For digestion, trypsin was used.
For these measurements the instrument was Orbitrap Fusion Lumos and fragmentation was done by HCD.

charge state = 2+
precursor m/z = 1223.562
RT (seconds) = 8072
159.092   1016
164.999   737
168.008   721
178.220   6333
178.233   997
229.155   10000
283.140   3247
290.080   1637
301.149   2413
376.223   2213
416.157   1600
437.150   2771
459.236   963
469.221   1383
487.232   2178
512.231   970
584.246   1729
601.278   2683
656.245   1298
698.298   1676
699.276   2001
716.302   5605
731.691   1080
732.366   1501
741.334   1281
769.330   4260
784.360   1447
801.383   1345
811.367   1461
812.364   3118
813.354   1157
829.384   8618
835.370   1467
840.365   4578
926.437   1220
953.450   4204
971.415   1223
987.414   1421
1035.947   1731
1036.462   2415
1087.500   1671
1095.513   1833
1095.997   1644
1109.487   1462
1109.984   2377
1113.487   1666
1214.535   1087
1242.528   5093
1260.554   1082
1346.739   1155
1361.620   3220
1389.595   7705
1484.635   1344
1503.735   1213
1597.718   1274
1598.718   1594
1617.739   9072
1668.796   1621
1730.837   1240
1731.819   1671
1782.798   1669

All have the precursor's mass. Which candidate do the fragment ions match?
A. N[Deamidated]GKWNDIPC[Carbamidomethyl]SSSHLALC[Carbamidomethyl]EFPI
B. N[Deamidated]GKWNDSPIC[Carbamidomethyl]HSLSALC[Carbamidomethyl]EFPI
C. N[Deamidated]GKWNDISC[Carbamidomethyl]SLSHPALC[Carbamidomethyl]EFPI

Option A. Matches among the b and y ions: 16 for A, 11 for B and 13 for C.

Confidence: secure
Ion assignments: y2 = 229.155; y3 = 376.223; y14 = 1617.739; y15 = 1730.837; b3 = 301.149; b4 = 487.232; b5 = 601.278; b6 = 716.302; b7 = 829.384; b8 = 926.437; b11 = 1260.554; b13 = 1484.635; b14 = 1597.718; b17(2+) = 971.415; b18(2+) = 1035.947; b19(2+) = 1109.487; b3-H2O = 283.140; b4-H2O = 469.221; b5-NH3 = 584.246; b6-H2O = 698.298; b6-NH3 = 699.276; b7-H2O = 811.367; b7-NH3 = 812.364; b11-H2O = 1242.528; a4 = 459.236; p-H2O(2+) = 1214.535; C[Carbamidomethyl]E internal = 290.080; WND internal = 416.157; C[Carbamidomethyl]EF internal = 437.150; PC[Carbamidomethyl]SSSH internal = 656.245; immonium W = 159.092; b19(2+) M+1 = 1109.984; b14 M+1 = 1598.718